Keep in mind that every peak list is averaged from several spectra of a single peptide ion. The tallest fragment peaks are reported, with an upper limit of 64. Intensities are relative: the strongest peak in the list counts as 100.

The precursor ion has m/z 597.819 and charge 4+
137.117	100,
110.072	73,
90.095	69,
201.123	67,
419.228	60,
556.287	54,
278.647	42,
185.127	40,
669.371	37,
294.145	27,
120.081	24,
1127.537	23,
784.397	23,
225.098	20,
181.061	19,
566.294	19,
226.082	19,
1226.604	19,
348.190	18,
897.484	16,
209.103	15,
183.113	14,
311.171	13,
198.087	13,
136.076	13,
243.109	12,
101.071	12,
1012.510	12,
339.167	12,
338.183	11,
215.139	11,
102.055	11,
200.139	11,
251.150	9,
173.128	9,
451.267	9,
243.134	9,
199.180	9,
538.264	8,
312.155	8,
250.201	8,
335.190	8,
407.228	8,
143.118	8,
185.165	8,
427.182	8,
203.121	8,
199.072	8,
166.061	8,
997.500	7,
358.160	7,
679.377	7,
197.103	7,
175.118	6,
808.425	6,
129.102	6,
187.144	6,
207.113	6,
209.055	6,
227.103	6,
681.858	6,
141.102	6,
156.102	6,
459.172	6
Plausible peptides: {"QNLLDIESLK(+8)VDDLDIHAYR(+10)": "99%"}
Modifications: a heavy SILAC label on K10 and a heavy SILAC label on R20 | Calculated monoisotopic mass: 2387.2452 Da | Protein match: Chain length determinant protein (wzzB, P76372) | Location: 260-279 | Protein's organism: Escherichia coli | Order not shown by the fragments: Q1-N2, L3-L9
Annotation: imm H (110.072), internal-SL (201.123), y3 (419.228), y4 (556.287), y4++ (278.647), y1 (185.127), y5 (669.371), y9 (1127.537), y6 (784.397), b2-H2O (225.098), b5-H2O (566.294), b2-NH3 (226.082), y10 (1226.604), y2 (348.190), y7 (897.484), internal-HA (209.103), internal-SL-H2O (183.113), imm Y (136.076), b2 (243.109), a1 (101.071), y8 (1012.510), b3-NH3 (339.167), internal-IE-CO (215.139), imm E (102.055), internal-IH (251.150), internal-SL-CO (173.128), b4-H2O (451.267), internal-IE (243.134), internal-LK(+8) (250.201), y5++ (335.190), internal-DIE (358.160), b6-H2O (679.377), b7-H2O (808.425), y11++ (681.858), internal-DDLD (459.172)

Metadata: The sample was taken from Escherichia coli. Fragmentation by HCD.